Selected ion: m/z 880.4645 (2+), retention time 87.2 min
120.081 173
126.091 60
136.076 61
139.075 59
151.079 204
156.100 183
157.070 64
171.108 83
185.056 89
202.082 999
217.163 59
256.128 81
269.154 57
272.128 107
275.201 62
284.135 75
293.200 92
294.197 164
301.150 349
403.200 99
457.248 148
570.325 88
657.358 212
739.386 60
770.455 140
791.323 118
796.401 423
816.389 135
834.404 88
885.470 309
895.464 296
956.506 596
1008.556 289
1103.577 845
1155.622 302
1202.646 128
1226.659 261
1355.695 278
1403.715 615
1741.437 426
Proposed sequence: DIKSNVFADLSLYFK
Posterior probability: 99%
Other candidates: -
Mods: none
Mass error: -2.7 ppm
Bond coverage: 9 of 14
Measured neutral mass: 1758.914 Da
Cleavage: one end was not made by the enzyme
Residues whose order the peaks leave open: D1-K3, S4-N5, Y13-K15
Peak assignments:
120.081 173 immonium F
126.091 60 ?
136.076 61 immonium Y
139.075 59 ?
151.079 204 ?
156.100 183 ?
157.070 64 ?
171.108 83 ?
185.056 89 ?
202.082 999 ?
217.163 59 ?
256.128 81 ?
269.154 57 ?
272.128 107 ?
275.201 62 ?
284.135 75 ?
293.200 92 ?
294.197 164 ?
301.150 349 internal SNV
403.200 99 ?
457.248 148 y3
570.325 88 y4
657.358 212 b6
739.386 60 ?
770.455 140 y6
791.323 118 ?
796.401 423 ?
816.389 135 ?
834.404 88 ?
885.470 309 y7
895.464 296 ?
956.506 596 y8
1008.556 289 ?
1103.577 845 b10
1155.622 302 ?
1202.646 128 y10
1226.659 261 ?
1355.695 278 ?
1403.715 615 y12
1741.437 426 ?

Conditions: Proteolysis: trypsin.